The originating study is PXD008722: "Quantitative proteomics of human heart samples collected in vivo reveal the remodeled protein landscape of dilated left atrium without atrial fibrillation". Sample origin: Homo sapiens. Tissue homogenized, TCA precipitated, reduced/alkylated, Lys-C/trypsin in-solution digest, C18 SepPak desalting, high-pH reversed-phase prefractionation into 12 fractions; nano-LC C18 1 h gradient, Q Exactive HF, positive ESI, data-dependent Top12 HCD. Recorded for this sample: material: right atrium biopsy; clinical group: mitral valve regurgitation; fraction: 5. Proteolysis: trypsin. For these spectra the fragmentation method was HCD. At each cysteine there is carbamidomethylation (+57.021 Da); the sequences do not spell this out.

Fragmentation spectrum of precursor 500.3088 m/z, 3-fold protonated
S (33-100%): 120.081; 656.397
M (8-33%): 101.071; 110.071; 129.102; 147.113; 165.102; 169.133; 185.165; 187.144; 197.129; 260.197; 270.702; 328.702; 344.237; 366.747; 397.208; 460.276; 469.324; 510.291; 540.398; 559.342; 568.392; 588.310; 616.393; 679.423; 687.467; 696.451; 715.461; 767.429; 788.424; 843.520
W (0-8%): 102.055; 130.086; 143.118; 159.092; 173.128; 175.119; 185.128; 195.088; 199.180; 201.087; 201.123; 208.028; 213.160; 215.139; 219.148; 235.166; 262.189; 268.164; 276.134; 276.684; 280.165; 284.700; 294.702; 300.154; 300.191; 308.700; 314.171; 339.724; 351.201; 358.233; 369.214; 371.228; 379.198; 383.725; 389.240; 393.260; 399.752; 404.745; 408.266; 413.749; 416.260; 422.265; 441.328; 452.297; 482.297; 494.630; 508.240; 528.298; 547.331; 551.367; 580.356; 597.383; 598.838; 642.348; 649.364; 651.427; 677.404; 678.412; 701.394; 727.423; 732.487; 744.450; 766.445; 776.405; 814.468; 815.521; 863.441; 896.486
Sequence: KRALVFQPVAELK
P(correct): 0.99
Competing matches: none
Mods: none | Formula: C70H119N19O17 | Calculated mass: 1497.9031 Da | Precursor error: +1.0 ppm | Explained intensity: 64% | Bond coverage: 9 of 12 | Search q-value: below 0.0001 | Taxon: Homo sapiens | Stretches of unproven order: K1-L4
Ion assignments: 147.113: y1, 260.197: y2, 389.240: y3, 460.276: y4, 559.342: y5, 656.397: y6, 328.702: y6^2, 469.324: b4, 235.166: b4^2, 568.392: b5, 284.700: b5^2, 715.461: b6, 358.233: b6^2, 843.520: b7, 422.265: b7^2, 129.102: y1-H2O, 130.086: y1-NH3, 371.228: y3-H2O, 766.445: y7-H2O, 767.429: y7-NH3, 383.725: y7-H2O^2, 452.297: b4-NH3, 551.367: b5-NH3, 413.749: b7-NH3^2, 547.331: b10-NH3^2, 441.328: a4, 540.398: a5, 687.467: a6, 815.521: a7, 494.630: prec-NH3^3, 169.133: PV-CO internal, 185.128: AL internal, 185.165: LV-CO internal, 197.129: PV internal, 201.087: AE internal, 213.160: LV internal, 268.164: PVA internal, 276.134: FQ internal, 300.154: VAE internal, 314.171: AEL internal, 397.208: PVAE internal, 510.291: PVAEL internal, 101.071: immonium Q, 102.055: immonium E, 120.081: immonium F